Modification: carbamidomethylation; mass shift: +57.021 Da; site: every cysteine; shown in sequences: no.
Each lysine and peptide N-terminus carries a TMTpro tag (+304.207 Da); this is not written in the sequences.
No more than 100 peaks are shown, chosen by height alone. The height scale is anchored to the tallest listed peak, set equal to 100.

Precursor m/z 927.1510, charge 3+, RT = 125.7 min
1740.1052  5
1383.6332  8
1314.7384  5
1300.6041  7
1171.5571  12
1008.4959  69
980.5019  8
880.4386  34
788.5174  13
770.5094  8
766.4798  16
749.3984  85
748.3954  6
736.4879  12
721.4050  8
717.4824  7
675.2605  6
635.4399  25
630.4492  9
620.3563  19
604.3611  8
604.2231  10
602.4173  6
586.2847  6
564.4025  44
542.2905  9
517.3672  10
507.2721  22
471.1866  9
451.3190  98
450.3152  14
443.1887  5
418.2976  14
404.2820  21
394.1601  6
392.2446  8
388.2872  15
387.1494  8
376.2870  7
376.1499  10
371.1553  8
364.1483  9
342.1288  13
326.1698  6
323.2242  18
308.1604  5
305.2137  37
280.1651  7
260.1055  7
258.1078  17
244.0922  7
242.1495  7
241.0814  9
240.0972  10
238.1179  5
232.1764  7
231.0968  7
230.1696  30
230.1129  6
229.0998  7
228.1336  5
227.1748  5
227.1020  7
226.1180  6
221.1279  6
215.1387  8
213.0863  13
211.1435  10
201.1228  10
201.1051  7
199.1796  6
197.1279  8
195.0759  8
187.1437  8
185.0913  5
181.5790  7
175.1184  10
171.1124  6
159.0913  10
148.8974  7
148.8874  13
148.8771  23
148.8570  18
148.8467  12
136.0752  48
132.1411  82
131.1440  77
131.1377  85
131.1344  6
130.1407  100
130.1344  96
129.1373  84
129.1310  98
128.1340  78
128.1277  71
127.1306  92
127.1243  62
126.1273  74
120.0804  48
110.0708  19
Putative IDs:
#1 SDLEMQYETLQEELMALK (0.99)
Chemical formula: C109[13C]14H201N23[15N]4O40S2; Monoisotopic mass: 2778.4317 Da; Explained intensity: 70%; Cleavages seen: 12 of 17; Organism: Homo sapiens; Neutral mass: 2778.431 Da
Ion assignments:
m/z 451.3190: y1
m/z 564.4025: y2
m/z 635.4399: y3
m/z 766.4798: y4
m/z 392.2446: b1
m/z 507.2721: b2
m/z 620.3563: b3
m/z 749.3984: b4
m/z 880.4386: b5
m/z 1008.4959: b6
m/z 1171.5571: b7
m/z 1300.6041: b8
m/z 1383.6332: b9-H2O
m/z 721.4050: a4
m/z 980.5019: a6
m/z 376.1499: int. YET-H2O
m/z 387.1494: int. QEE
m/z 394.1601: int. YET
m/z 136.0752: Y immonium
m/z 305.2137: tag ion
m/z 126.1273: reporter
m/z 127.1243: reporter
m/z 127.1306: reporter
m/z 128.1277: reporter
m/z 128.1340: reporter
m/z 129.1310: reporter
m/z 129.1373: reporter
m/z 130.1344: reporter
m/z 130.1407: reporter
m/z 131.1344: reporter
m/z 131.1377: reporter
m/z 131.1440: reporter
m/z 132.1411: reporter

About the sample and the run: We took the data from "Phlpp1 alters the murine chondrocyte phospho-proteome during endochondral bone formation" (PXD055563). Organism of origin: Mus musculus. Conditions of this sample: material: chondrocytes; extract: total protein (unenriched); fraction: 12. The peptides come from proteins digested with trypsin. Instrument of acquisition: Orbitrap Fusion Lumos.